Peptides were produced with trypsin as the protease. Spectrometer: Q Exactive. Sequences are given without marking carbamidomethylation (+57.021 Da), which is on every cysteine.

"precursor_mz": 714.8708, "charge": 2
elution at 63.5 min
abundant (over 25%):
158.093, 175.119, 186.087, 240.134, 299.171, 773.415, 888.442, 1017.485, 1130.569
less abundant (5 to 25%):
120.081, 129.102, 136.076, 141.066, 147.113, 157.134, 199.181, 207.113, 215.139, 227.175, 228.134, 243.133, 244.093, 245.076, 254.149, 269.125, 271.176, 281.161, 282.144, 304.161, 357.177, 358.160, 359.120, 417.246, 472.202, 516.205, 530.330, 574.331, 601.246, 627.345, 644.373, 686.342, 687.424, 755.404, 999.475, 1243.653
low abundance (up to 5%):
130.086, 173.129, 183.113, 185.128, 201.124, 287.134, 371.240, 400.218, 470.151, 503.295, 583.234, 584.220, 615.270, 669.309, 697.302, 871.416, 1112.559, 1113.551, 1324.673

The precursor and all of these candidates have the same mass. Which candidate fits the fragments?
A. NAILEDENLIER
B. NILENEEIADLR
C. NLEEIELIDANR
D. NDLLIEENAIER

Chosen: A (NAILEDENLIER).

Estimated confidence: 0.99
Explained peaks:
mz,ion
1130.569,y9
186.087,b2
158.093,a2
299.171,b3
1017.485,y8
175.119,y1
773.415,y6
888.442,y7
644.373,y5
282.144,b3-NH3
1243.653,y10
199.181,internal IL-CO
281.161,b3-H2O
999.475,y8-H2O
304.161,y2
417.246,y3
227.175,internal IL
215.139,internal LE-CO
530.330,y4
271.176,a3
243.133,internal LE
359.120,internal DEN
755.404,y6-H2O
472.202,internal DENL
157.134,internal AI-CO
627.345,y5-NH3
245.076,internal ED
228.134,internal NL
357.177,internal ENL
244.093,internal EN
358.160,internal LED
400.218,y3-NH3
185.128,internal AI
287.134,y2-NH3
1113.551,y9-NH3
1112.559,y9-H2O
871.416,y7-NH3